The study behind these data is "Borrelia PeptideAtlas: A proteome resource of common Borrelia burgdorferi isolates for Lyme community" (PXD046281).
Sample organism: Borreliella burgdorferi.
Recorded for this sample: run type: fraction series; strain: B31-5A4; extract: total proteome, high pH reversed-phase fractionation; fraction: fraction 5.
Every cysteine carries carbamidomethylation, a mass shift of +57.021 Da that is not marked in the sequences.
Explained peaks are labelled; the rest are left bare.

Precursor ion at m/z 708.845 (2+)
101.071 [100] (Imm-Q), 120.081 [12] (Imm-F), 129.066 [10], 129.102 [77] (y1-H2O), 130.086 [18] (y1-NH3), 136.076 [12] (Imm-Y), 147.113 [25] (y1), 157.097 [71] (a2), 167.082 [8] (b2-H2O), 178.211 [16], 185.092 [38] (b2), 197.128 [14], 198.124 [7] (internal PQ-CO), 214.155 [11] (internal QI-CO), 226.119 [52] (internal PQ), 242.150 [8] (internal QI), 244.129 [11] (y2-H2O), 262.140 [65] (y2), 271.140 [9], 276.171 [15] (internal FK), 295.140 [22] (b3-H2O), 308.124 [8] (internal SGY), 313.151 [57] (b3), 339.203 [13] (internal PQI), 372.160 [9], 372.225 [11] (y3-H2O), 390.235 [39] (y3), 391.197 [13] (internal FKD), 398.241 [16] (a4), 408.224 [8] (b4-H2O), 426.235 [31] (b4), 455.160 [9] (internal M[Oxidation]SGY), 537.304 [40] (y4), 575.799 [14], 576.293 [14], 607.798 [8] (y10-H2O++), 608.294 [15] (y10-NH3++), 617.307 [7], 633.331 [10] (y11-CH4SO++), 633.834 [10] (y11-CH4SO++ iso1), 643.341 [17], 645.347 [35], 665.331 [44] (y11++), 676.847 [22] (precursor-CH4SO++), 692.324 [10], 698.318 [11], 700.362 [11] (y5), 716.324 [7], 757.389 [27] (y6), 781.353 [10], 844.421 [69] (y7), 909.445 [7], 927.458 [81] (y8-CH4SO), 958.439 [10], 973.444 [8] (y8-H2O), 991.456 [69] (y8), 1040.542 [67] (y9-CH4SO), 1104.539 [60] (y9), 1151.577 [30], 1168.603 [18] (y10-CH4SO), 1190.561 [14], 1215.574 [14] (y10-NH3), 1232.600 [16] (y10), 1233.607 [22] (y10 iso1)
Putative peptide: SPQIM[Oxidation]SGYFKDK - 99%
Formula: C63H97N15O20S
Matched intensity: 85%
Backbone bonds with an ion: 11 of 11
Neutral mass: 1415.675 Da